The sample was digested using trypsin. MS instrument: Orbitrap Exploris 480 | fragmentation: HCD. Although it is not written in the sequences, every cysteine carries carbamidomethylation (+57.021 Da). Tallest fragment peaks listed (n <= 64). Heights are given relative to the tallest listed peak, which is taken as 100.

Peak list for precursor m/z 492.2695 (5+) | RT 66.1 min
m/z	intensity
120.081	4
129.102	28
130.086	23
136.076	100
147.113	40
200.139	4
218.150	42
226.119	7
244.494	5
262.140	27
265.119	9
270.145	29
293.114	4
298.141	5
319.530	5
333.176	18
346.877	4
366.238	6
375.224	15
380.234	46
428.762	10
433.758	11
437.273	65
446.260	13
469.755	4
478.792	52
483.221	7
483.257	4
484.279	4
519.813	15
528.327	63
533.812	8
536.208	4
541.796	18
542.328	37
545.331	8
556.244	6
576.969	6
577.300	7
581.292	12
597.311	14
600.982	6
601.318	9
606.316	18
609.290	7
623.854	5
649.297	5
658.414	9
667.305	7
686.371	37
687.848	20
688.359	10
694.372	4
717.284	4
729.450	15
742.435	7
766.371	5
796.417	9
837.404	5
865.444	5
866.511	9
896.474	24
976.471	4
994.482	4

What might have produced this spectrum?
ALRRVYPQVYESEHALVIDAK
How sure: confident
Alternative assignments: n/a

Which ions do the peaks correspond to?
136.076 (imm. Y); 380.234 (b6^2); 218.150 (y2); 147.113 (y1); 542.328 (b9^2); 129.102 (y1-18); 130.086 (y1-17); 687.848 (y12^2); 333.176 (y3); 606.316 (y11^2); 541.796 (y10^2); 729.450 (y7); 597.311 (y11-18^2); 446.260 (y4); 433.758 (y8^2); 428.762 (b7^2); 265.119 (internal YE-28); 796.417 (b13^2); 658.414 (y6); 866.511 (y8); 533.812 (b9-17^2); 545.331 (y5); 226.119 (internal PQ); 742.435 (b6-17); 577.300 (b14^3 13C); 576.969 (b14^3); 623.854 (b10^2); 200.139 (y2-18); 293.114 (internal YE); 484.279 (b8-17^2)

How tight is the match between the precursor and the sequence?
Error in ppm: -2.6 (calculated m/z 492.2708).

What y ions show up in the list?
y1, y2, y3, y4, y5, y6, y7, y8, y10, y11 and y12.

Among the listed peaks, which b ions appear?
b6, b7, b9, b10, b13 and b14.